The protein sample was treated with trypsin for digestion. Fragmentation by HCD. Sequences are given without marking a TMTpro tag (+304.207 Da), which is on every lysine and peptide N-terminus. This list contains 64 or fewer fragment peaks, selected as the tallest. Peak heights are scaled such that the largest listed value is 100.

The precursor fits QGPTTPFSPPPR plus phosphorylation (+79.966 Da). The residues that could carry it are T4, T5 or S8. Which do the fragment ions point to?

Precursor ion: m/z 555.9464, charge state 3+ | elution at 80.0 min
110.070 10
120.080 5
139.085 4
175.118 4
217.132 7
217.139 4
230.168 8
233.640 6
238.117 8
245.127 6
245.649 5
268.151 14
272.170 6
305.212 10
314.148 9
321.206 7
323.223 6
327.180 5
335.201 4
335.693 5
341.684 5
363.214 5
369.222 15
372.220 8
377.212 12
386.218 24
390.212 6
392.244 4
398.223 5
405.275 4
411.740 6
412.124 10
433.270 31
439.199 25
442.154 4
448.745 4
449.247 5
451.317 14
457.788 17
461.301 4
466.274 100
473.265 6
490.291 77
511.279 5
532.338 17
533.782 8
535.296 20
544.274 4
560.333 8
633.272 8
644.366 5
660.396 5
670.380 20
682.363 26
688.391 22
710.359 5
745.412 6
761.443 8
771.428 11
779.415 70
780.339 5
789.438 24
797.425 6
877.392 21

The site is S8, that is, QGPTTPFS[Phospho]PPPR. The observation of y7 2+ at 439.199, b5 at 789.438 and y7 at 877.392 is consistent with S8 and inconsistent with T5. Ion(s) y7 2+ at 439.199, b4 at 688.391 and b5 at 789.438: match for S8, no match for T4.

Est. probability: 99%
Fragment ions: y4 = 466.274 | b2 = 490.291 | y7-H3PO4 = 779.415 | b1 = 433.270 | y6-H3PO4 = 682.363 | y7 2+ = 439.199 | b5 = 789.438 | b4 = 688.391 | y7 = 877.392 | y5-H3PO4 = 535.296 | b4-H2O = 670.380 | y3 = 369.222 | y5-H3PO4 2+ = 268.151 | b5-H2O = 771.428 | tag ion = 305.212 | int. PFS[Phospho] = 412.124 | a5 = 761.443 | y5 = 633.272 | int. PF-CO = 217.132 | b2-NH3 = 473.265 | y4 2+ = 233.640 | y7-H3PO4 2+ = 390.212 | int. PF = 245.127 | y2 = 272.170 | y6 = 780.339 | imm(F) = 120.080 | a4 = 660.396 | y6-H3PO4 2+ = 341.684 | y4-NH3 = 449.247 | int. PTTPF = 544.274 | y1 = 175.118 | a1 = 405.275